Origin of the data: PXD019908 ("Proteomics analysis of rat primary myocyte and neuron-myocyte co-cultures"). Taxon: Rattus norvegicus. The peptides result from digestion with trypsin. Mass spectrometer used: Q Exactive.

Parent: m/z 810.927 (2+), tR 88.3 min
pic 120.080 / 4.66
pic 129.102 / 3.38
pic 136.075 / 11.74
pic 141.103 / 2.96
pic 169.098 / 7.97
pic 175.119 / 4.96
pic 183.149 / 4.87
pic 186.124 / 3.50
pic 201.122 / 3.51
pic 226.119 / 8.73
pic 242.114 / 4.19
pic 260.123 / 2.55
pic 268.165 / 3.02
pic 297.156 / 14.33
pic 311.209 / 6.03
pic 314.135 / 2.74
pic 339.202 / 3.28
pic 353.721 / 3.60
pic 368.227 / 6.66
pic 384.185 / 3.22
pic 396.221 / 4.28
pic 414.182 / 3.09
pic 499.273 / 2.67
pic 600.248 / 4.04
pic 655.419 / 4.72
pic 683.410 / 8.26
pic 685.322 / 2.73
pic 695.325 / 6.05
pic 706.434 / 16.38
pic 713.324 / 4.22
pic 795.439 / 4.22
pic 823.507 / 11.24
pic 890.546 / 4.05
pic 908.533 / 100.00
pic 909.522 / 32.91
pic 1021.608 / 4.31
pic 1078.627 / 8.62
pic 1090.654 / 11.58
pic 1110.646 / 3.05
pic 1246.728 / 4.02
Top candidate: GEMGPAGIPGAPGLLGAR, probability 90%
Modifications: none
Chemical formula: C70H117N21O21S
Backbone bonds with an ion: 6 of 17
From protein: Collagen alpha-1(III) chain (Col3a1, P13941)
Protein positions: 395-412
Protein's organism: Rattus norvegicus
Measured neutral mass: 1619.839 Da
Stretches of unproven order: G1-G4, P5-A6, P9-A11, P12-A17
Annotated peaks:
PA-CO internal 141.10
PA internal 169.10
y(1) 175.12
GPA internal 226.12
GIP internal 268.17
PAGI internal 339.20
b(7) 600.25
y(7) 683.41
b(8)-H2O 695.33
b(8) 713.32
y(10) 908.53
y(11) 1021.61
y(12) 1078.63
y(14) 1246.73